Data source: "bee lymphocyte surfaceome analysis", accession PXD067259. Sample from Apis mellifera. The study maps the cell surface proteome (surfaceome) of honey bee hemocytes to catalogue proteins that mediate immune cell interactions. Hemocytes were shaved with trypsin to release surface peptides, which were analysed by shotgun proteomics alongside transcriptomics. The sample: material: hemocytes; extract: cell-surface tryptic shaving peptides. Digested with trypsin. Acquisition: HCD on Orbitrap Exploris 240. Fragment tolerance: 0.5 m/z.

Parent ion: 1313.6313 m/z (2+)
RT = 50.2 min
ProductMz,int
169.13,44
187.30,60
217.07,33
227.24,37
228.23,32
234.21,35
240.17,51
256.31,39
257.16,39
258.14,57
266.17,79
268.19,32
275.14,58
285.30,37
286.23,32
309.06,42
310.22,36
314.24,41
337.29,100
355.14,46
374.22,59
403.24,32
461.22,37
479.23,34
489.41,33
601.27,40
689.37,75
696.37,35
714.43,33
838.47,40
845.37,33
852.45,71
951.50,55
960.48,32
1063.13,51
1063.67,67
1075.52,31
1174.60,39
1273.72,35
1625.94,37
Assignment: VGESEPPAAYTIMDDVVYSIDVQK
Confidence: 90%
Calculated monoisotopic mass: 2625.2520 Da
Precursor mass error: -1.5 ppm
Cleavages seen: 10 of 23
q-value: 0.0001
From protein: Dolichyl-diphosphooligosaccharide--protein glycosyltransferase 48 kDa subunit (552051, A0A7M7IM62)
Protein positions: 291-314
Organism: Apis mellifera
Measured neutral mass: 2625.248 Da
Residues whose order the peaks leave open: V1-E5, T11-V16, S19-I20, Q23-K24
Interpreted peaks: a3 = 258.14, b3-18 = 268.19, y2 = 275.14, b4-18 = 355.14, y3 = 374.22, y4 = 489.41, y6 = 689.37, b7 = 696.37, b9 = 838.47, y7 = 852.45, y8 = 951.50, y19^2 = 1063.13, y14 = 1625.94